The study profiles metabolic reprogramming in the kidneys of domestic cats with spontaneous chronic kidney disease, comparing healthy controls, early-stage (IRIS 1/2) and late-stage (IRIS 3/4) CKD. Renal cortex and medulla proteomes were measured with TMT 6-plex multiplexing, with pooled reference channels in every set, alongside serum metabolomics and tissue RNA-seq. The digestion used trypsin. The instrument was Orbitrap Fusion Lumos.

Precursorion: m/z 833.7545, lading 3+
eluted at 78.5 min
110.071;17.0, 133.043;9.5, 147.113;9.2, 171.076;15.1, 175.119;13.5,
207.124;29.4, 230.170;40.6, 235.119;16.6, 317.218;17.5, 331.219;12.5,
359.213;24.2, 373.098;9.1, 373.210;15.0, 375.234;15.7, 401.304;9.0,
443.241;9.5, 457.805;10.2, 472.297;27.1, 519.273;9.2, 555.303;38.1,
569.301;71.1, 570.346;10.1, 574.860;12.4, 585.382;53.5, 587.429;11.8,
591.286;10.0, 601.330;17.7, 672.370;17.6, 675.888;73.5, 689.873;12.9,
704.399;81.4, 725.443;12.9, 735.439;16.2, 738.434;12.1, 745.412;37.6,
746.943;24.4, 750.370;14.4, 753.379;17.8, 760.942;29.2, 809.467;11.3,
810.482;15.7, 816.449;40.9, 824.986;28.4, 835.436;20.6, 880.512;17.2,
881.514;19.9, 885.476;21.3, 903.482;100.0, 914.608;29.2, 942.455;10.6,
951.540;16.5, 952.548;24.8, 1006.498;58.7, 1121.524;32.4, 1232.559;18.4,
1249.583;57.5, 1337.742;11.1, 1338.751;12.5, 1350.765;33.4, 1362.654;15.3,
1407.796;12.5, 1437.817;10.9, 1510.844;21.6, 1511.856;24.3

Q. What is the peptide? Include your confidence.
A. [+229.1629]-EIIC[+57.0215]ASPHIQN[+0.9840]GNYAPESIR, 0.99

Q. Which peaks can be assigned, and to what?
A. 110.071 (immonium H), 133.043 (immonium C(cam)), 175.119 (y1), 207.124 (internal PH-CO), 230.170 (cleaved tag), 235.119 (internal PH), 331.219 (a1), 359.213 (b1), 375.234 (y3), 472.297 (b2), 569.301 (b8++), 585.382 (b3), 591.286 (internal PHIQN[+0.9840]), 601.330 (y5), 672.370 (y6), 689.873 (b10++), 745.412 (b4), 750.370 (y13++), 816.449 (b5), 835.436 (y7), 885.476 (b6-H2O), 903.482 (b6), 1006.498 (y9), 1121.524 (y10), 1232.559 (y11-NH3), 1249.583 (y11)

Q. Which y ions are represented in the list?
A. y1, y3, y5, y6, y7, y9, y10, y11 and y13.

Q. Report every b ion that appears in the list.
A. b1, b2, b3, b4, b5, b6, b8 and b10.

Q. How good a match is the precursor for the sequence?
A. Taking 833.7548 as the calculated m/z, the error equals -0.4 ppm.

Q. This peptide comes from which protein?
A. Sushi domain-containing protein (CFH, A0ABI7ZF47), residues 264 to 283.